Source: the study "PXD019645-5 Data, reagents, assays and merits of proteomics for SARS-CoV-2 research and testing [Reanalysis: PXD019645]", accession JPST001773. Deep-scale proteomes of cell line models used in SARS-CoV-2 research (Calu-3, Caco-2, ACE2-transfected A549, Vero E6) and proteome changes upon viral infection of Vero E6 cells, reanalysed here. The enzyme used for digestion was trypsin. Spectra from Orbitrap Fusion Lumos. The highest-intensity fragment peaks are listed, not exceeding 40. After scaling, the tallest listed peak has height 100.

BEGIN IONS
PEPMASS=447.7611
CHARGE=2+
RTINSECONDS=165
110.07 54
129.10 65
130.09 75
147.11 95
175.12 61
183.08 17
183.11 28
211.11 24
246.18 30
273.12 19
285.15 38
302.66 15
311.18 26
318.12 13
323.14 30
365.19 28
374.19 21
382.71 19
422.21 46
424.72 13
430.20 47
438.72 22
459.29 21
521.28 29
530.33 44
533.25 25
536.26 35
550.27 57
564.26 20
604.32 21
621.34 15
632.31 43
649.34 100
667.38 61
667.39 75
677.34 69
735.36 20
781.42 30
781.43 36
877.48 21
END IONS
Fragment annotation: b(6) (649.34); y(1) (147.11); y(6) (667.39); y(1)-NH3 (130.09); y(1)-H2O (129.10); b(5) (550.27); imm H (110.07); internal HANV (422.21); y(5) (530.33); b(6)-NH3 (632.31); internal ANV (285.15); y(7) (781.43); internal NHA (323.14); y(2) (246.18); b(3) (365.19); b(5)-NH3 (533.25); b(2)-NH3 (211.11); y(4) (459.29); y(7)-NH3++ (382.71); a(6) (621.34)
Peptide: LNHANVVK
Reliability: 99%
PTMs: none
Elemental formula: C39H67N13O11
Monoisotopic mass: 893.5083 Da
Explained intensity: 61%
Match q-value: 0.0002
Neutral mass: 893.508 Da